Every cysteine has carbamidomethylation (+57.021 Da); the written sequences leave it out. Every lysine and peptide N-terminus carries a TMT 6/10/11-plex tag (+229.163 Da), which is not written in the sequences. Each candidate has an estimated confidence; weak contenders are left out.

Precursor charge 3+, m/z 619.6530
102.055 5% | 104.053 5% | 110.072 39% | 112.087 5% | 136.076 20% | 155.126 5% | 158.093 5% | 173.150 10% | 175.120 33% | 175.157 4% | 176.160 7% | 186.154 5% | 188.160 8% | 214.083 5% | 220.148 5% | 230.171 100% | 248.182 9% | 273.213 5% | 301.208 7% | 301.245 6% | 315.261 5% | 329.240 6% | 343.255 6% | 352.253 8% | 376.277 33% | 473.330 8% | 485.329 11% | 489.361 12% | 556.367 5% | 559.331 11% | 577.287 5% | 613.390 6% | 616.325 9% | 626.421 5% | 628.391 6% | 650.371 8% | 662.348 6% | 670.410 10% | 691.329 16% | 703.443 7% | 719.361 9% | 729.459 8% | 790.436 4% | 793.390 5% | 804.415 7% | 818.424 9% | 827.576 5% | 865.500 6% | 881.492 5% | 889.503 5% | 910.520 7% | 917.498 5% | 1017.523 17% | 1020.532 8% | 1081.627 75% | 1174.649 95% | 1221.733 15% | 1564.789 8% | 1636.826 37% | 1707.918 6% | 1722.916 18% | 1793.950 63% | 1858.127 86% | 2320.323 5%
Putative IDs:
1. SMENIM[+15.9949]EMNKR	low, 45%
2. SMENIMEM[+15.9949]NKR	low, 45%
The peaks do not settle the modification site.
Precursor neutral mass: 1855.937 Da
Peak labels for the leading candidate: {"175.120": "y1", "577.287": "b3", "691.329": "b4", "804.415": "b5", "158.093": "y1-NH3", "102.055": "Imm-E", "104.053": "Imm-M", "112.087": "Imm-R-NH3", "230.171": "tag ion"}

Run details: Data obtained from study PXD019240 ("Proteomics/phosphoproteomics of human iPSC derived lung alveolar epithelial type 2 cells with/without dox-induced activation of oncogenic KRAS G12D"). The analysed material came from Homo sapiens. Sample conditions: strain: iPSC line with NKX2-1 GFP and SFTPC tdTomato reporters; material: iPSC-derived alveolar epithelial type 2 cells; genotype: doxycycline-inducible KRAS G12D in AAVS1; extract: whole proteome; tmt mix: doxycycline vs vehicle. Peptides were produced with trypsin as the protease. Acquisition instrument: Q Exactive HF-X. Note that fragments of known charge are reported as if singly charged.